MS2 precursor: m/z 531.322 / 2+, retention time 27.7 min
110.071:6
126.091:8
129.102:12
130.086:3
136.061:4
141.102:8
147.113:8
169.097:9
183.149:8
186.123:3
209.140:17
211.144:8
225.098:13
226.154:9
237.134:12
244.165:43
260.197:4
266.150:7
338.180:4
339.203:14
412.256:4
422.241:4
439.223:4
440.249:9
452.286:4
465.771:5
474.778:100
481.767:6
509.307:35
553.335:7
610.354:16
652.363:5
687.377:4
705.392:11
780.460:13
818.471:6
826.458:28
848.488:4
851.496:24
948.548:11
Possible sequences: {"IPAK[Acetyl]TPPAPK": 0.90}
Formula: C50H84N12O13
Intensity explained: 74%
Bond coverage: 8 of 9
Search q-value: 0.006
Source protein: Microtubule-associated protein tau (MAPT, P10636)
Position in protein: 488-497
Measured neutral mass: 1060.629 Da
Marked peaks: 147.113: y1, 244.165: y2, 412.256: y4, 509.307: y5, 610.354: y6, 780.460: y7, 851.496: y8, 948.548: y9, 474.778: y9^2, 211.144: b2, 452.286: b4, 553.335: b5, 818.471: b8, 129.102: y1-H2O, 130.086: y1-NH3, 226.154: y2-H2O, 465.771: y9-H2O^2, 183.149: a2, 141.102: int PA-CO, 169.097: int PA, 266.150: int PPA, 339.203: int PAK[Acetyl], 440.249: int PAK[Acetyl]T, 126.091: imm K(ac)-NH3

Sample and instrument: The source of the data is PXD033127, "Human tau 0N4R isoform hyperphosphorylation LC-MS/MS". Species of origin: Homo sapiens. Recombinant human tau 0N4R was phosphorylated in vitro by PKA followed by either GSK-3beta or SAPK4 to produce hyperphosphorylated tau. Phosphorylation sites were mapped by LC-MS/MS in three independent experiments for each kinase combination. Recombinant tau reduced (DTT), alkylated (iodoacetamide), trypsin digested; nanoUPLC C18 2-40% B over 30 min; Q Exactive Orbitrap, resolution 35000, m/z 380-1500, top 20 HCD. Experimental condition: material: recombinant tau 0N4R protein; genotype: wild type tau; treatment: PKA then SAPK4 phosphorylation. Protein cleavage by trypsin. Analysis was carried out on Q Exactive.